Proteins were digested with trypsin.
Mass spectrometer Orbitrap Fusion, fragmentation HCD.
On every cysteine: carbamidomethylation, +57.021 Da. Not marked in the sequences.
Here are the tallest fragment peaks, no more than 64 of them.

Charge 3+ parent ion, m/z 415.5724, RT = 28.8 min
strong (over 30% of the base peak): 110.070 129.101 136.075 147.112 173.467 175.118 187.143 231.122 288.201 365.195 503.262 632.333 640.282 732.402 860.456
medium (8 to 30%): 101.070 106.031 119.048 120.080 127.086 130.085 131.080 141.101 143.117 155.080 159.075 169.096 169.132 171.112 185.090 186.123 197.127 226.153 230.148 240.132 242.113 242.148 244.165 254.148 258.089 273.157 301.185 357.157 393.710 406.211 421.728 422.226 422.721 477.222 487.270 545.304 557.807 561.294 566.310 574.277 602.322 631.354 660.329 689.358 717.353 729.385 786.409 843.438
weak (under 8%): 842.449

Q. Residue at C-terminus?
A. Lysine, written K.

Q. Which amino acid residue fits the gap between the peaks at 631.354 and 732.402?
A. The spacing comes out at 101.048. That corresponds to threonine (T), residue mass 101.048.

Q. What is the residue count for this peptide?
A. A total of 11 residues.

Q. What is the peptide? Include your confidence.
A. LGTIQTKPCVK
How sure: 0.99
Other contenders: nothing close

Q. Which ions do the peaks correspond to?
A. 101.07 (imm(Q)), 129.10 (y1-18), 130.09 (y1-17), 143.12 (a2), 147.11 (y1), 171.11 (b2), 244.17 (a3), 254.15 (b3-18), 357.16 (internal-PCV), 406.21 (y3), 421.73 (y7-18^2), 422.23 (y7-17^2), 487.27 (y8^2), 503.26 (y4), 566.31 (y10^2), 631.35 (y5), 732.40 (y6), 842.45 (y7-18), 843.44 (y7-17), 860.46 (y7)

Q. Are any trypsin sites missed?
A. No, none.

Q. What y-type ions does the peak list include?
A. y1, y3, y4, y5, y6, y7, y8 and y10.

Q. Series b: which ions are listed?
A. b2.